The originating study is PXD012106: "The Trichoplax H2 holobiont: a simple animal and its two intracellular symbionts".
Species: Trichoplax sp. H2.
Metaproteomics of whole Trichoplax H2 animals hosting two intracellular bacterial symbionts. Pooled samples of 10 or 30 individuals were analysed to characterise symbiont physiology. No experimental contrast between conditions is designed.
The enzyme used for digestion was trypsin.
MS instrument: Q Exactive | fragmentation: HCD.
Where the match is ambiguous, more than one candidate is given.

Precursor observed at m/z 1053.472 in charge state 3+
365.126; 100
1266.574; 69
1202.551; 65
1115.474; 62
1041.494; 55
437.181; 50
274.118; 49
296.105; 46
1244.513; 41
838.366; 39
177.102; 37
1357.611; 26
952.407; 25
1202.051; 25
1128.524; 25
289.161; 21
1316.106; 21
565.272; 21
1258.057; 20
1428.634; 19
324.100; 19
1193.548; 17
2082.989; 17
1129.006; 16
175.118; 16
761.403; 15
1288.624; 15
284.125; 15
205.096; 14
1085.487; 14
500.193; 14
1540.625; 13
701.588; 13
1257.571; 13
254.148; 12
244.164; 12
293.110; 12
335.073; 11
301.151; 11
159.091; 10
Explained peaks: 175.12: y1 +R | 289.16: y2 +N | 565.27: y4 +FE | 838.37: y7 +GSE | 952.41: y8 +N | 1115.47: y9 +Y | 1244.51: y10 +E | 1428.63: y12 +AL | 1041.49: y18^2 | 1128.52: y20^2 +SS | 1202.05: y21^2 +F | 1266.57: y22^2 +E | 1316.11: y23^2 +V | 205.10: b2 +GF | 365.13: b3 +C(cam) | 1193.55: y21-NH3^2 | 1257.57: y22-H2O^2 | 1258.06: y22-NH3^2 | 177.10: a2 | 284.13: int PEG | 293.11: int EY | 296.11: int C(cam)Y-CO | 324.10: int C(cam)Y | 1202.55: y21^2 M+1
Matches:
#1 GFC(cam)YVEFSSPEGLKEALEYNGSEFENR (near certain)
Mods: carbamidomethylation on C3
Calculated mass: 3157.3975 Da
Intensity explained: 73%
Bond coverage: 15 of 26
From protein: Eukaryotic translation initiation factor 4H (TRIADDRAFT_51503, B3RJK9)
Order taken from the database: G1-F2, P10-E15, A16-L17, G21-E23, F24-E25